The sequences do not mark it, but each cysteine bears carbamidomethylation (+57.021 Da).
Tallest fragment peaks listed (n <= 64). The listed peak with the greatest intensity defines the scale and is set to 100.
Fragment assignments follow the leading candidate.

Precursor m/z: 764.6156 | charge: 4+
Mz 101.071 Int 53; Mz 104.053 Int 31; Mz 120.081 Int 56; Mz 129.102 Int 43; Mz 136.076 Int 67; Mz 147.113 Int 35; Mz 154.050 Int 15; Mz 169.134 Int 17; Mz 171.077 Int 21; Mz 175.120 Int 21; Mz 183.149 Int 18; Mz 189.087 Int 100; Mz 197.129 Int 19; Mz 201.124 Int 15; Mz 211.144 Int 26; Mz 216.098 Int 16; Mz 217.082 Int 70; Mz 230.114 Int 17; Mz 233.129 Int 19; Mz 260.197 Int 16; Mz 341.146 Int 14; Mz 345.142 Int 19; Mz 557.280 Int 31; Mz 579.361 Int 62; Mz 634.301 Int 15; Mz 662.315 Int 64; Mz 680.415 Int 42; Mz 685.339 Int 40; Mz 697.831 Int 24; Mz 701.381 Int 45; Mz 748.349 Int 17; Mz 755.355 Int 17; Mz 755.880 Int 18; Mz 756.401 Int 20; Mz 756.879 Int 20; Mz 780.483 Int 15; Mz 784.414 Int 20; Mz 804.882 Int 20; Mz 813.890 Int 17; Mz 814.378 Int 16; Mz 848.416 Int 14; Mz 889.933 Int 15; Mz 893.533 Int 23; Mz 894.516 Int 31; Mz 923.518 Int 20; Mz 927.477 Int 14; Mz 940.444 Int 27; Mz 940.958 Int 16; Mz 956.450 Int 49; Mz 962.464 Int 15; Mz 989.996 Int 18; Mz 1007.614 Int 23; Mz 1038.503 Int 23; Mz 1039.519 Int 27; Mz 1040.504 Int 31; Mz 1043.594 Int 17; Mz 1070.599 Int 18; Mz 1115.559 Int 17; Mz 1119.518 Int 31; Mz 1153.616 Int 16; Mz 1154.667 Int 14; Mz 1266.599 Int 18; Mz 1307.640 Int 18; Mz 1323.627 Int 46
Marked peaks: 101.071: Imm-Q | 104.053: Imm-M | 129.102: y1-18 | 136.076: Imm-Y | 147.113: y1 | 189.087: a2 | 217.082: b2 | 345.142: b3 | 662.315: y11^2+ | 697.831: y12^2+ | 701.381: y6 | 756.879: b14-18^2+ | 784.414: y7-64 | 804.882: y14-18^2+ | 813.890: y14^2+ | 848.416: y7 | 962.464: y8 | 1038.503: b19-18^2+ | 1323.627: y11
Proposed peptides:
1. SEQSWDGLKDGILTMAPYTNM[Oxidation]PDDVKK - good, 90%
Modified residues: oxidation on M21 | Molecular formula: C132H207N33O46S2 | Calculated monoisotopic mass: 3054.4314 Da | Bond coverage: 9 of 26 | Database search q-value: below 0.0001 | Observed mass: 3054.433 Da | Order not shown by the fragments: S1-E2, S4-L13, T14-M15, P17-T19, P22-K26

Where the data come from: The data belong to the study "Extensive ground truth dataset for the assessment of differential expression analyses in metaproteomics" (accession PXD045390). Digested with trypsin. Spectra were acquired by HCD fragmentation; the instrument was Orbitrap Exploris 480.